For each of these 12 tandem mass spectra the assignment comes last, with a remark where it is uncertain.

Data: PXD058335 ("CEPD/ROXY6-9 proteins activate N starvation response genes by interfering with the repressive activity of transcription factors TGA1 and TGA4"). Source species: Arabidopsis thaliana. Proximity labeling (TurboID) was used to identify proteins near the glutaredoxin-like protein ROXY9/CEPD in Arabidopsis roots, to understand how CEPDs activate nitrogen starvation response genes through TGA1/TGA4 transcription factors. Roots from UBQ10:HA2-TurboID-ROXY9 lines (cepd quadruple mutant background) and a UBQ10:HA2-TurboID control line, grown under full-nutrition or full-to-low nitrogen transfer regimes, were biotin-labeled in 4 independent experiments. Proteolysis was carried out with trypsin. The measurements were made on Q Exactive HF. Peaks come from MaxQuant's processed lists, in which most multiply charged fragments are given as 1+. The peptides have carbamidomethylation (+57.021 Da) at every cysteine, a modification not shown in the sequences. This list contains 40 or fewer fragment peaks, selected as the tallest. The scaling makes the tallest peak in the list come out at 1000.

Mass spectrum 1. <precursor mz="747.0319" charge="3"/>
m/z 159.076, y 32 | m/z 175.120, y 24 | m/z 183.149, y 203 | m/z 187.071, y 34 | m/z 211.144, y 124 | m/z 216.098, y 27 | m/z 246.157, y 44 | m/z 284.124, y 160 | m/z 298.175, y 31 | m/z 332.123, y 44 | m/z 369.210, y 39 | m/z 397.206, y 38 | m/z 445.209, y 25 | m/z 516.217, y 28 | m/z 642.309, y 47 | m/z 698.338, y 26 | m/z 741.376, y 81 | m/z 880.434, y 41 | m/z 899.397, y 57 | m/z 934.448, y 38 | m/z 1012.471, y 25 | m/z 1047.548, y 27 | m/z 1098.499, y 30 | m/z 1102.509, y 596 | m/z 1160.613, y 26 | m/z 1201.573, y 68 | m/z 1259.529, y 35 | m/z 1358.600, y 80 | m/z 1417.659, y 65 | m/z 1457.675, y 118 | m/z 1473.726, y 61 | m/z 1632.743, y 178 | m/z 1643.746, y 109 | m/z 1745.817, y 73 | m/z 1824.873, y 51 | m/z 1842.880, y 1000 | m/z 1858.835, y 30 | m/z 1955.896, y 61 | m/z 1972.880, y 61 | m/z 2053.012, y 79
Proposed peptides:
* GEPLPLSQSEVPMSGHAFEAR (prob. 0.99)
Peak identities:
| m/z | ion |
|---|---|
| 159.076 | a2 |
| 175.120 | y1 |
| 183.149 | int(PL-CO) |
| 187.071 | b2 |
| 211.144 | int(PL) |
| 216.098 | int(SQ) |
| 246.157 | y2 |
| 284.124 | b3 |
| 298.175 | int(PLS) |
| 369.210 | a4 |
| 397.206 | b4 |
| 642.309 | int(PLSQSE) |
| 1102.509 | y10 |
| 1201.573 | y11 |
| 1417.659 | y13 |
| 1632.743 | y15 |
| 1745.817 | y16 |
| 1824.873 | y17-H2O |
| 1842.880 | y17 |
| 2053.012 | y19 |

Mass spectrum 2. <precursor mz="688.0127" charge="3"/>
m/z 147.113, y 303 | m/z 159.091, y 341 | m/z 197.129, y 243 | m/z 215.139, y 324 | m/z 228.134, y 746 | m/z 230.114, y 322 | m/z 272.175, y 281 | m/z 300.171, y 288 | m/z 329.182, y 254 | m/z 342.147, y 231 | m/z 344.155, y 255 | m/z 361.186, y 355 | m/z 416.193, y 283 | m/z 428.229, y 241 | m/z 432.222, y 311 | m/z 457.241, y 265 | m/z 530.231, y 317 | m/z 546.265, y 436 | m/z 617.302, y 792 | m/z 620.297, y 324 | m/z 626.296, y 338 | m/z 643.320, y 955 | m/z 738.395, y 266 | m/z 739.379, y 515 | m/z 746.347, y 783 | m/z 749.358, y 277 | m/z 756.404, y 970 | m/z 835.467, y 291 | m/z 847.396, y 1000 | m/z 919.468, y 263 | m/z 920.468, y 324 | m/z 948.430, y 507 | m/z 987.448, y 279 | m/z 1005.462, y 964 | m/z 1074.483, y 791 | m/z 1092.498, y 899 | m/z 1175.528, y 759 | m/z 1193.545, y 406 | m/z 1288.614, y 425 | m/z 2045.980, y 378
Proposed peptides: unassigned

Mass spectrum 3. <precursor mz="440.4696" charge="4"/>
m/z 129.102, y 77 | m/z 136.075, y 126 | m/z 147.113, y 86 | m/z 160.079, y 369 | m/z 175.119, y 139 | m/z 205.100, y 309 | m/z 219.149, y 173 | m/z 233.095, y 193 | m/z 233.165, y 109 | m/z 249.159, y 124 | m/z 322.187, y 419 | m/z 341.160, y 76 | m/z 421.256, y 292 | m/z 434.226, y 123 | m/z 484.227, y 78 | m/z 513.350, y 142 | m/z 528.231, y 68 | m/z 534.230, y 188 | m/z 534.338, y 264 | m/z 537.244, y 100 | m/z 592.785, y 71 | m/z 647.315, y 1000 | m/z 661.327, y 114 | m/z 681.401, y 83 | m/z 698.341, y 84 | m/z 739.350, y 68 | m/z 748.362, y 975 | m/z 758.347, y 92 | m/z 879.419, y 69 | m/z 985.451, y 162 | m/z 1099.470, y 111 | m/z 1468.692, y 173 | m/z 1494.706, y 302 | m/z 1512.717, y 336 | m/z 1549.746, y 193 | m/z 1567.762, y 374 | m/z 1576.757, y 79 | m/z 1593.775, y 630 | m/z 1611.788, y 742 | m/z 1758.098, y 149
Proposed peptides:
* FVREELGTELLTGEK with a calcium ion in place of two protons (+37.947 Da); the site is not settled (prob. 0.90)
Peak identities:
| m/z | ion |
|---|---|
| 129.102 | y1-H2O |
| 147.113 | y1 |
| 219.149 | a2 |
| 322.187 | y6-NH3 2+ |
| 434.226 | y4 |
| 484.227 | y9-H2O 2+ |
| 661.327 | b5 |
| 985.451 | y9 |
| 1099.470 | b9 |
| 1494.706 | y13-H2O |
| 1512.717 | y13 |
| 1593.775 | y14-H2O |
| 1611.788 | y14 |

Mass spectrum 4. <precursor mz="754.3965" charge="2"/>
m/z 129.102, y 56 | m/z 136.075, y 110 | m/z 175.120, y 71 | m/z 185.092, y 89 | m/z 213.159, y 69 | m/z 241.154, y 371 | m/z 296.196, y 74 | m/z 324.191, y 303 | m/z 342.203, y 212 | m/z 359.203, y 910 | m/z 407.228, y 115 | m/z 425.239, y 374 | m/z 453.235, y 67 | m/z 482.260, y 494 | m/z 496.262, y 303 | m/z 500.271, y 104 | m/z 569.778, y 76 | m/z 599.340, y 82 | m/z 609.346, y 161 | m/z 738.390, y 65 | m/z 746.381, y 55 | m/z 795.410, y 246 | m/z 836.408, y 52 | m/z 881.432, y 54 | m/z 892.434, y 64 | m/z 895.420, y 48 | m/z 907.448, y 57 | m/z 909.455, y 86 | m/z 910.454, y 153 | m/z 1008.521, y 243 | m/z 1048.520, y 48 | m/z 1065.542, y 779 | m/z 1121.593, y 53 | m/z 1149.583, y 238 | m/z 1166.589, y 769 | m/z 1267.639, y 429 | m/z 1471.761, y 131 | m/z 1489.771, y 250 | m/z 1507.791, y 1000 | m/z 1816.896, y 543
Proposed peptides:
* [+27.9949]-VLTTGVNGELHPSR (prob. 0.90)
Peak identities:
| m/z | ion |
|---|---|
| 175.120 | y1 |
| 185.092 | int(PS) |
| 213.159 | a2 |
| 241.154 | b2 |
| 324.191 | b3-H2O |
| 342.203 | b3 |
| 359.203 | y3 |
| 425.239 | b4-H2O |
| 482.260 | b5-H2O |
| 496.262 | y4 |
| 500.271 | b5 |
| 599.340 | b6 |
| 609.346 | y5 |
| 738.390 | y6 |
| 795.410 | y7 |
| 881.432 | b9-H2O |
| 892.434 | y8-NH3 |
| 909.455 | y8 |
| 1008.521 | y9 |
| 1048.520 | y10-NH3 |
| 1065.542 | y10 |
| 1121.593 | a11 |
| 1149.583 | b11 |
| 1166.589 | y11 |
| 1267.639 | y12 |
| 1507.791 | parent |

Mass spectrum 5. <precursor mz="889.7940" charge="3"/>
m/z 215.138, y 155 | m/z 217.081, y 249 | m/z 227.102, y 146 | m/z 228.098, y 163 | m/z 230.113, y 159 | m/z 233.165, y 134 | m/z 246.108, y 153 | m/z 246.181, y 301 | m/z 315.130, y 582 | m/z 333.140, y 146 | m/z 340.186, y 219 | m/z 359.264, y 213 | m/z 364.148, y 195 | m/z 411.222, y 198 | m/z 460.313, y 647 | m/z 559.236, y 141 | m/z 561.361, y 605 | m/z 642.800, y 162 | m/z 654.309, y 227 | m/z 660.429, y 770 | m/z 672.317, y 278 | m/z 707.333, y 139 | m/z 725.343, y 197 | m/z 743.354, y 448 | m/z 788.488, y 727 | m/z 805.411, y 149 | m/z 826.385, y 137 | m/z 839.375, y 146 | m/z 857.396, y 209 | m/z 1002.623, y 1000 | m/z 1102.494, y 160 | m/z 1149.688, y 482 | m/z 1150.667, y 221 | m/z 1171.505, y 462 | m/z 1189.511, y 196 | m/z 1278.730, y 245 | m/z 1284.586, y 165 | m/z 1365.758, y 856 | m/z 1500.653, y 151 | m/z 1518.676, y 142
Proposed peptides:
* SASSPELATEESISEFLTQVTTLVK (prob. 0.99)
Peak identities:
| m/z | ion |
|---|---|
| 215.138 | int(LT) |
| 217.081 | int(ES) |
| 227.102 | int(PE) |
| 228.098 | b3-H2O |
| 230.113 | int(TQ) |
| 246.108 | b3 |
| 246.181 | y2 |
| 315.130 | b4-H2O |
| 333.140 | b4 |
| 340.186 | int(PEL) |
| 359.264 | y3 |
| 364.148 | int(SEF) |
| 411.222 | int(PELA) |
| 460.313 | y4 |
| 559.236 | b6 |
| 561.361 | y5 |
| 654.309 | b7-H2O |
| 660.429 | y6 |
| 672.317 | b7 |
| 725.343 | b8-H2O |
| 743.354 | b8 |
| 788.488 | y7 |
| 826.385 | b9-H2O |
| 1002.623 | y9 |
| 1102.494 | b11 |
| 1149.688 | y10 |
| 1171.505 | b12-H2O |
| 1189.511 | b12 |
| 1278.730 | y11 |
| 1284.586 | b13-H2O |
| 1365.758 | y12 |
| 1500.653 | b15-H2O |
| 1518.676 | b15 |

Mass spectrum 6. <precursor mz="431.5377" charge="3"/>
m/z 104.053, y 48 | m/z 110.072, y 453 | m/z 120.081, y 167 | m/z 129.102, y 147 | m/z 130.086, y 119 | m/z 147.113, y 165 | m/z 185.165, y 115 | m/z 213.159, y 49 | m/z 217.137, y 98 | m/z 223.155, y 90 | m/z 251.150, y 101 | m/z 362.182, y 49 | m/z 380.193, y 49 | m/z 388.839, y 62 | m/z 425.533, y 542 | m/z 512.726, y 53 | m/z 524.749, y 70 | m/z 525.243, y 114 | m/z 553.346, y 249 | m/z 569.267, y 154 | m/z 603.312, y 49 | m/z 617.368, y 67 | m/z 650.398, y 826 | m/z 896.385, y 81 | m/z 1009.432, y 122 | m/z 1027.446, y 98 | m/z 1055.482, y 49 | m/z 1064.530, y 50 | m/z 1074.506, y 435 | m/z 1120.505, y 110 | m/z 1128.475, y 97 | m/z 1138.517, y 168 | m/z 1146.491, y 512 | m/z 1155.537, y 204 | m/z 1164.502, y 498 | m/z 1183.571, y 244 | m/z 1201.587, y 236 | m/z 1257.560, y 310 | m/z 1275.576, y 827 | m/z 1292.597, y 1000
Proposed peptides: unassigned

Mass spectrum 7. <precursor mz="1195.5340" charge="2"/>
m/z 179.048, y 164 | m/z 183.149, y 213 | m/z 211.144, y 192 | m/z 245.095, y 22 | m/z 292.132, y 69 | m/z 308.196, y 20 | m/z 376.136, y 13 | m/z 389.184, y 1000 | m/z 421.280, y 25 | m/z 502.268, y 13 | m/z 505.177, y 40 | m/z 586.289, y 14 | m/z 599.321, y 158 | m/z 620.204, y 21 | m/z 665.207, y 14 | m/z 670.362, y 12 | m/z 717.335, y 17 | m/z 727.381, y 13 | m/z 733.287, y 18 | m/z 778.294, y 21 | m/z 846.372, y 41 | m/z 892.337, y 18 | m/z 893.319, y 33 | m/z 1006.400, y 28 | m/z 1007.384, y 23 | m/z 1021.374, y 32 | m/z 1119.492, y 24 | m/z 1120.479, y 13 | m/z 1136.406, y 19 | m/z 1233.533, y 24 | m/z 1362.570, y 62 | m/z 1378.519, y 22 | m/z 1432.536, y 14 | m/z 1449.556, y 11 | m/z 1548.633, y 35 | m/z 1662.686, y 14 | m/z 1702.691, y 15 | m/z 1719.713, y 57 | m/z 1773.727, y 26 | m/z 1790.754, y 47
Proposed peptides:
* IIDPM[+15.9949]MECLNEWNGAPIPIC with an M+1 precursor (prob. 0.95)
Peak identities:
| m/z | ion |
|---|---|
| 179.048 | y1 |
| 183.149 | int(PI-CO) |
| 211.144 | int(PI) |
| 245.095 | int(PM[+15.9949]) |
| 292.132 | y2 |
| 308.196 | int(PIP) |
| 376.136 | int(PM[+15.9949]M) |
| 389.184 | y3 |
| 421.280 | int(PIPI) |
| 502.268 | y4 |
| 505.177 | int(PM[+15.9949]ME) |
| 586.289 | b5 |
| 599.321 | y5 |
| 665.207 | int(PM[+15.9949]MEC) |
| 670.362 | y6 |
| 717.335 | b6 |
| 727.381 | y7 |
| 778.294 | int(PM[+15.9949]MECL) |
| 846.372 | b7 |
| 1006.400 | b8 |
| 1119.492 | b9 |
| 1233.533 | b10 |
| 1362.570 | b11 |
| 1662.686 | b13 |
| 1702.691 | b14-NH3 |
| 1719.713 | b14 |
| 1773.727 | b15-NH3 |
| 1790.754 | b15 |

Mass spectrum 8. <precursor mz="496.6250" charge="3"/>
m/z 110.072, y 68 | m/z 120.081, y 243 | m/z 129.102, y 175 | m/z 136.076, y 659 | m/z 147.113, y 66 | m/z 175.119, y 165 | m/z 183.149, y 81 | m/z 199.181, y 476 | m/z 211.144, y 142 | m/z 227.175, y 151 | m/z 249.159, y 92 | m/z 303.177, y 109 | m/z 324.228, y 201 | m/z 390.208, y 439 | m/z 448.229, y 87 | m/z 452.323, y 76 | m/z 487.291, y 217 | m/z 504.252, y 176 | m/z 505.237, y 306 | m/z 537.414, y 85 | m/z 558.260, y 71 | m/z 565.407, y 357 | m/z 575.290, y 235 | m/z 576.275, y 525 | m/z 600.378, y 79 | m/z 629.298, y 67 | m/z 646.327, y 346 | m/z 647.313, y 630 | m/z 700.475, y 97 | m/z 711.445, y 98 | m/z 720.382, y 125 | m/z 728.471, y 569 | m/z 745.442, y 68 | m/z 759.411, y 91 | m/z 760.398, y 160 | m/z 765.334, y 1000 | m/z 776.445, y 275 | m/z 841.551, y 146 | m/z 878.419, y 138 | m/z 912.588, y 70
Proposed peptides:
* KLPLIYLAAN[+0.9840]SGAR (prob. 0.98)
Peak identities:
| m/z | ion |
|---|---|
| 136.076 | Imm-Y |
| 175.119 | y1 |
| 183.149 | int(LP-CO) |
| 199.181 | int(LI-CO) |
| 211.144 | int(LP) |
| 227.175 | int(LI) |
| 303.177 | y3 |
| 324.228 | int(LPL) |
| 390.208 | y4 |
| 452.323 | b4 |
| 487.291 | int(PLIY) |
| 505.237 | y5 |
| 537.414 | a5 |
| 558.260 | y6-H2O |
| 565.407 | b5 |
| 576.275 | y6 |
| 600.378 | int(PLIYL) |
| 629.298 | y7-H2O |
| 647.313 | y7 |
| 700.475 | a6 |
| 711.445 | b6-NH3 |
| 728.471 | b6 |
| 760.398 | y8 |
| 841.551 | b7 |
| 912.588 | b8 |

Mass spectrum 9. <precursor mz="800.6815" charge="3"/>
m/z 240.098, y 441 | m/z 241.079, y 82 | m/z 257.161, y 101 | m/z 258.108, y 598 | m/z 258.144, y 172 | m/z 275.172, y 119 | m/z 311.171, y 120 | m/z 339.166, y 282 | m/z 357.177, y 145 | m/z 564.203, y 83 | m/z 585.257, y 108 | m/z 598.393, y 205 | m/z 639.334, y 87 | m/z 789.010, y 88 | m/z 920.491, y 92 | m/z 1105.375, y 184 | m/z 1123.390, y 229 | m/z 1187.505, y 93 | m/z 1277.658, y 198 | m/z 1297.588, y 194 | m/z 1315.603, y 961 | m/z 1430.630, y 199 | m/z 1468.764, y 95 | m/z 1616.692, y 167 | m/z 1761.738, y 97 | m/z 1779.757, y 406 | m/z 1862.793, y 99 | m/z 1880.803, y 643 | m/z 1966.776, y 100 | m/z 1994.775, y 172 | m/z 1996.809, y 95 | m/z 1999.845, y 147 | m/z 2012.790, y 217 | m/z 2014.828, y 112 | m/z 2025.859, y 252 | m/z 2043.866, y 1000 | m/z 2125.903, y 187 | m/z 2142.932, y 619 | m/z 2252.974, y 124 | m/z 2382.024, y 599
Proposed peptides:
* EQVYTYADDPCSATYPLIQK and a calcium ion in place of two protons (+37.947 Da), position not fixed by the fragments (prob. 0.90)
Peak identities:
| m/z | ion |
|---|---|
| 240.098 | b2-H2O |
| 241.079 | b2-NH3 |
| 257.161 | y2-H2O |
| 258.108 | b2 |
| 258.144 | y2-NH3 |
| 275.172 | y2 |
| 339.166 | b3-H2O |
| 357.177 | b3 |
| 598.393 | y5 |
| 639.334 | y11 2+ |
| 1105.375 | b9-H2O |
| 1123.390 | b9 |
| 1277.658 | y11 |
| 1430.630 | y12 |
| 1616.692 | y14 |
| 1761.738 | y15-H2O |
| 1779.757 | y15 |
| 1862.793 | y16-H2O |
| 1880.803 | y16 |
| 1994.775 | b17-H2O |
| 2012.790 | b17 |
| 2025.859 | y17-H2O |
| 2043.866 | y17 |
| 2142.932 | y18 |
| 2252.974 | y19-H2O |

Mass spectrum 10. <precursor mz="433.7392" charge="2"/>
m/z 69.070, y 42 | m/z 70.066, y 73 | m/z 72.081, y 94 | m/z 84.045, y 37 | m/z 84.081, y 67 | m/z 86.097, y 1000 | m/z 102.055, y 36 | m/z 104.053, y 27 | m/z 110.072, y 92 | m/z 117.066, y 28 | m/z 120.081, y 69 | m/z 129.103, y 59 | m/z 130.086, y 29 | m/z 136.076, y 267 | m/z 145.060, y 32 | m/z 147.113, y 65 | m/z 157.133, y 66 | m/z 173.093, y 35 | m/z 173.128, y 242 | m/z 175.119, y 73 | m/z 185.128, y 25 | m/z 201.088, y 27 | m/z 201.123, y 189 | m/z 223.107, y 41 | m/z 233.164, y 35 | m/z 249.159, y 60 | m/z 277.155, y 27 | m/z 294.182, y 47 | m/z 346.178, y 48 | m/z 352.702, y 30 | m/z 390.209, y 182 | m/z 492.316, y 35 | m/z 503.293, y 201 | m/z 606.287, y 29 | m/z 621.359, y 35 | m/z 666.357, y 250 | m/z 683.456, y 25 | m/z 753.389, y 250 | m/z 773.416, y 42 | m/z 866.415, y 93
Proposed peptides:
* ISYLTNR (prob. 0.50)
* ISYITNR (prob. 0.50)
Peak identities (best match):
| m/z | ion |
|---|---|
| 86.097 | Imm-L/I |
| 136.076 | Imm-Y |
| 173.128 | a2 |
| 175.119 | y1 |
| 201.123 | b2 |
| 249.159 | int(YL-CO) |
| 277.155 | int(YL) |
| 346.178 | b3-H2O |
| 390.209 | y3 |
| 503.293 | y4 |
| 666.357 | y5 |
| 753.389 | y6 |

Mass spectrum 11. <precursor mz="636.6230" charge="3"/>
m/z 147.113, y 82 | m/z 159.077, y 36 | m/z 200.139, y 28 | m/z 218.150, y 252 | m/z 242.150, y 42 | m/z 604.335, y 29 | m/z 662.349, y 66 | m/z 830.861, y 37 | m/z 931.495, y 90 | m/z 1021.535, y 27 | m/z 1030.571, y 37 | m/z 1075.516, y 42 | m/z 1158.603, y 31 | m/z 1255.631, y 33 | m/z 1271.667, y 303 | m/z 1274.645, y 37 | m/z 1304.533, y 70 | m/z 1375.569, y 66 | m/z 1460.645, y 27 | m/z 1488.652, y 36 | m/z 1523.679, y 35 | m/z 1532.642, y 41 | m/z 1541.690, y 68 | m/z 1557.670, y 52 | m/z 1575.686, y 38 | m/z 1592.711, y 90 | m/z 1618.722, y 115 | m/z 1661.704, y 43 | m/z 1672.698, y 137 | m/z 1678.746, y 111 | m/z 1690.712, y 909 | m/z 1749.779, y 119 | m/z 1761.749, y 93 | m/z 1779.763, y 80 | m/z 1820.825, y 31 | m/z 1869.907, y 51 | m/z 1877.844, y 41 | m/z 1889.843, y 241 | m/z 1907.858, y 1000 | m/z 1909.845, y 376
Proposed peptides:
* SAAHASLHQYAEALSDAK with a calcium ion in place of two protons (+37.947 Da) (unlocalised) (prob. 0.90)
Peak identities:
| m/z | ion |
|---|---|
| 147.113 | y1 |
| 159.077 | b2 |
| 200.139 | y2-H2O |
| 218.150 | y2 |
| 604.335 | y6 |
| 1304.533 | b12 |
| 1375.569 | b13 |
| 1488.652 | b14 |
| 1523.679 | y14-H2O |
| 1541.690 | y14 |
| 1557.670 | b15-H2O |
| 1575.686 | b15 |
| 1672.698 | b16-H2O |
| 1678.746 | y15 |
| 1690.712 | b16 |
| 1749.779 | y16 |
| 1761.749 | b17 |
| 1820.825 | y17 |
| 1907.858 | parent |

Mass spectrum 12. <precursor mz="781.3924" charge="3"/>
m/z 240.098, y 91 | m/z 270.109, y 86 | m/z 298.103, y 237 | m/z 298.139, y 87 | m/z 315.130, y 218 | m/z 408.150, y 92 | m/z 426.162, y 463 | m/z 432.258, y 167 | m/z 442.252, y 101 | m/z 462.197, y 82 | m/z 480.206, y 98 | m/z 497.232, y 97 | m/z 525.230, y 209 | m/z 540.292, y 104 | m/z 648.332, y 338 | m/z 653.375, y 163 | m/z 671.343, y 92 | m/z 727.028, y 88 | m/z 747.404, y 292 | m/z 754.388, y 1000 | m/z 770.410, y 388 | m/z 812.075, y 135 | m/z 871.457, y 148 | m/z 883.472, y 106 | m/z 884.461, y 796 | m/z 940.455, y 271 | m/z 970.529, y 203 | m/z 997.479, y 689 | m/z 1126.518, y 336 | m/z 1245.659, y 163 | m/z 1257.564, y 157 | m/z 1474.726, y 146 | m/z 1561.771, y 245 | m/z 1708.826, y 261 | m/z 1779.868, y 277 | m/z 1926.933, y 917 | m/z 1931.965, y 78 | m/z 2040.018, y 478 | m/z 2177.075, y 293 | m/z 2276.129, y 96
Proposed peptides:
* LSPEAPIYVIMEGGEPSFFTR with an M+2 precursor (prob. 0.90)
Peak identities:
| m/z | ion |
|---|---|
| 298.139 | int(PEA) |
| 671.343 | int(PEAPIY) |
| 754.388 | y6 |
| 871.457 | b8 |
| 940.455 | y8 |
| 970.529 | b9 |
| 997.479 | y9 |
| 1126.518 | y10 |
| 1257.564 | y11 |